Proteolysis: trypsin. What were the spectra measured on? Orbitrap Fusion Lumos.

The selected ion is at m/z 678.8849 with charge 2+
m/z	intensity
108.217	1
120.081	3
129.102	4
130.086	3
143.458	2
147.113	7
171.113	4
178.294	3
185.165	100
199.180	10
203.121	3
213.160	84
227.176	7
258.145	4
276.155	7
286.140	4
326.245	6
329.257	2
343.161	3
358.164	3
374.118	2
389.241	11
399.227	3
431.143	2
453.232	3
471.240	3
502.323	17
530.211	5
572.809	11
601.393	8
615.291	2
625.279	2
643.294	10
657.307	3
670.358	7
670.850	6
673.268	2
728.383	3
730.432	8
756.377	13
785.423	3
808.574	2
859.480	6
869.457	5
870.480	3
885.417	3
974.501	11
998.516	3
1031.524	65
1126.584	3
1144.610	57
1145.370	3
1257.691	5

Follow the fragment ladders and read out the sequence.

Precursor m/z = 678.8849, charge = 2+, neutral mass = 1355.755 Da.

We read the y series from the C-terminus, starting from water plus a proton (19.018):
y1 147.113: +128.095 = K
y2 276.155: +129.042 = E
y3 389.241: +113.086 = L/I
y4 502.323: +113.082 = L/I
y5 601.393: +99.070 = V
y6 730.432: +129.039 = E
y7 859.480: +129.048 = E
y8 974.501: +115.021 = D
y9 1031.524: +57.023 = G
y10 1144.610: +113.086 = L/I
y11 1257.691: +113.081 = L/I
From: last y ion; to: whole peptide (MH+); difference: 99.07 = V

b series from the N-terminal end, starting value H+ (1.007):
b2 213.160: +212.153 = a gap that could be L/I + V
b3 326.245: +113.085 = L/I
b ion 756.377: +430.132 = an open gap

Spectrum assigned to VLLGDEEVLLEK (calc. 1355.755 Da). The ladders do not distinguish L from I.

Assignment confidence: 0.99
Assignments: 129.10 y1-H2O, 130.09 y1-NH3, 147.11 y1, 171.11 int. LG, 185.17 a2, 199.18 int. LL-CO, 213.16 b2, 227.18 int. LL, 258.15 y2-H2O, 276.16 y2, 286.14 int. LGD, 326.25 b3, 358.16 int. EEV, 374.12 int. DEE, 389.24 y3, 431.14 int. GDEE, 502.32 y4, 572.81 y10(2+), 601.39 y5, 728.38 a7, 730.43 y6, 756.38 b7, 859.48 y7, 974.50 y8, 1031.52 y9, 1144.61 y10, 1257.69 y11